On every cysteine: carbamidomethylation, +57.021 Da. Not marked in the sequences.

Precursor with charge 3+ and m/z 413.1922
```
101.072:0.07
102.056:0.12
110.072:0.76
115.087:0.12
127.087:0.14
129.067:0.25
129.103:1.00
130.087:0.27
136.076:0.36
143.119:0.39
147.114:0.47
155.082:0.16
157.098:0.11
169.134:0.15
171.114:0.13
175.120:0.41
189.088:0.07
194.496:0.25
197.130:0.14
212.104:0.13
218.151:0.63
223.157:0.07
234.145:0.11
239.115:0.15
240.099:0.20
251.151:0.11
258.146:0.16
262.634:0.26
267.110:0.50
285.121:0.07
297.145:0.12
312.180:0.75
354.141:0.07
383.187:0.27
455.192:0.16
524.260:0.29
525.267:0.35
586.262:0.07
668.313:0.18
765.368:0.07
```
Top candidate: QQDTPGSPDHR
Assignment confidence: 0.99
Also possible: none
Modifications: none | Precursor error: +5.2 ppm | Source protein: Transforming acidic coiled-coil-containing protein 2 (TACC2, O95359) | Position in protein: 35-45 | Species: Homo sapiens | Neutral mass: 1236.555 Da
Matched peaks:
```
101.072:0.07 a1
102.056:0.12 ?
110.072:0.76 imm(H)
115.087:0.12 ?
127.087:0.14 ?
129.067:0.25 ?
129.103:1.00 ?
130.087:0.27 ?
136.076:0.36 ?
143.119:0.39 ?
147.114:0.47 ?
155.082:0.16 ?
157.098:0.11 ?
169.134:0.15 ?
171.114:0.13 ?
175.120:0.41 y1
189.088:0.07 ?
194.496:0.25 ?
197.130:0.14 ?
212.104:0.13 ?
218.151:0.63 ?
223.157:0.07 ?
234.145:0.11 ?
239.115:0.15 b2-H2O
240.099:0.20 b2-NH3
251.151:0.11 ?
258.146:0.16 ?
262.634:0.26 y4^2+
267.110:0.50 ?
285.121:0.07 ?
297.145:0.12 y5-H2O^2+
312.180:0.75 y2
354.141:0.07 b3-H2O
383.187:0.27 y7^2+
455.192:0.16 b4-H2O
524.260:0.29 y4
525.267:0.35 ?
586.262:0.07 ?
668.313:0.18 y6
765.368:0.07 y7
```

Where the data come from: This sample is of Homo sapiens origin. Conditions of this sample: material: saliva; clinical group: healthy. Digestion was done with trypsin. These are HCD spectra.